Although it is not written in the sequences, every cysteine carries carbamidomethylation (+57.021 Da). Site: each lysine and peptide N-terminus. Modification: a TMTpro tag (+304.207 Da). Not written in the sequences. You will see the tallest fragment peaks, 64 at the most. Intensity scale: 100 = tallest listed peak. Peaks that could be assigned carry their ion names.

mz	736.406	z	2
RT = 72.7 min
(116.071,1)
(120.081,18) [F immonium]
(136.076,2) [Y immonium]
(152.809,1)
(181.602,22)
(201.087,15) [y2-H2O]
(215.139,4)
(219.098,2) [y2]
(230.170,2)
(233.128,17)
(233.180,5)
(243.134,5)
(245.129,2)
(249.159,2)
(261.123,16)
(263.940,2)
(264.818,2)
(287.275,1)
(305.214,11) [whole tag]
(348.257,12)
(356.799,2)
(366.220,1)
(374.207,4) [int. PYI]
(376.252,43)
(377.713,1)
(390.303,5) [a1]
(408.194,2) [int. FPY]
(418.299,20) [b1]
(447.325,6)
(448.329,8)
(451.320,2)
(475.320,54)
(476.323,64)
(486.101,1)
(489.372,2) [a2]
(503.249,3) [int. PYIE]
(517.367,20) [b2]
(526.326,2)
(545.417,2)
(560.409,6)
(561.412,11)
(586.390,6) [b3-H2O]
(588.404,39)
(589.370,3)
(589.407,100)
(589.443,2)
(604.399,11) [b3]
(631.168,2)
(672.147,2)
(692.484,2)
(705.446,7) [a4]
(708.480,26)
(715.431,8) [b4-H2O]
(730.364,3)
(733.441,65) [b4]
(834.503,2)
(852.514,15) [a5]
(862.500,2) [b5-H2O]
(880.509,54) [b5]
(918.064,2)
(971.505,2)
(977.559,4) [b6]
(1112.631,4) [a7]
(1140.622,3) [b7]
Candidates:
#1 LVSEFPYIEA 0.99
Molecular formula: C64[13C]7H107N11[15N]2O20; Calculated monoisotopic mass: 1470.7931 Da; Matched intensity: 37%; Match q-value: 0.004; Protein: Glycerol-3-phosphate dehydrogenase, mitochondrial (Gpd2, Q64521); Position in protein: 526-535; Taxon: Mus musculus; Precursor neutral mass: 1470.797 Da

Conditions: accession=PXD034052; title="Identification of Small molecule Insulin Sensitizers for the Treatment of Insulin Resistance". Origin (species): Mus musculus. Experimental condition: multiplex: pooled TMTpro-16plex channels of mixed experimental conditions. Proteins were cut into peptides with trypsin. Acquired on Orbitrap Eclipse with HCD.